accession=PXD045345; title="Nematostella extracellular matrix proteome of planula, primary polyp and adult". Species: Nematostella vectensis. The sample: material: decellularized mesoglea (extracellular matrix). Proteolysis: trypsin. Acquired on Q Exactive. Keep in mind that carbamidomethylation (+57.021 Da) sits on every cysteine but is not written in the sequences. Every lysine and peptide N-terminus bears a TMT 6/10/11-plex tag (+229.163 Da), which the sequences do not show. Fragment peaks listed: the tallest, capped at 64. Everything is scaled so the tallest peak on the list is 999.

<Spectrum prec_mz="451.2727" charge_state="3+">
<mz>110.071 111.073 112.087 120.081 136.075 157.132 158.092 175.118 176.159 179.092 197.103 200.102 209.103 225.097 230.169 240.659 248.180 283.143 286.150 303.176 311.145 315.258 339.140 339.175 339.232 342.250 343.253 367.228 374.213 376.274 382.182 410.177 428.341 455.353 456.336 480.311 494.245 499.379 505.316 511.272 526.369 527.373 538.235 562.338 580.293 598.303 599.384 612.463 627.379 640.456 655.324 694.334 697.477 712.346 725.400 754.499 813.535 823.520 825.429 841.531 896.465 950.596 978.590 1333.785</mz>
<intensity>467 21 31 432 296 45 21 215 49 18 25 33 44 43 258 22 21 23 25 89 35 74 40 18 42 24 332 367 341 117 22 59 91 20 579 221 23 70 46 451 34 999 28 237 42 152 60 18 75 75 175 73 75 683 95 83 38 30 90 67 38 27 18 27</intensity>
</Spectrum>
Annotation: {"y1 +R": 175.12, "y2 +Q": 303.18, "y3 +A": 374.21, "y4 +H": 511.27, "y5 +S": 598.30, "y6 +G": 655.32, "y7 +G": 712.35, "y8 +I": 825.43, "y9 +A": 896.47, "b1 +L": 343.25, "b2 +I": 456.34, "b3 +A": 527.37, "b4 +I": 640.46, "b5 +G": 697.48, "b6 +G": 754.50, "b7 +S": 841.53, "b8 +H": 978.59, "y1-NH3": 158.09, "y2-NH3": 286.15, "y4-NH3": 494.25, "y5-H2O": 580.29, "y7-H2O": 694.33, "b7-H2O": 823.52, "a1": 315.26, "a2": 428.34, "a3": 499.38, "a4": 612.46, "a7": 813.54, "a8": 950.60, "internal SH-CO": 197.10, "internal AQ": 200.10, "internal HA": 209.10, "internal SH": 225.10, "internal GGSH": 339.14, "H immonium": 110.07, "R-NH3 immonium": 112.09, "cleaved tag": 230.17, "H immonium M+1": 111.07}
Suggested sequence: LIAIGGSHAQR
Confidence in the match: firm, 99%
Chemical formula: C56[13C]4H103N18[15N]O16 | Error: +2.1 ppm | Share of listed intensity explained: 71% | Bonds covered: 10 of 10 | Source protein: Tetratricopeptide repeat protein 38 (NEMVEDRAFT_v1g157950, A7RFK6) | Protein's organism: Nematostella vectensis | Precursor neutral mass: 1350.796 Da | Stretches of unproven order: none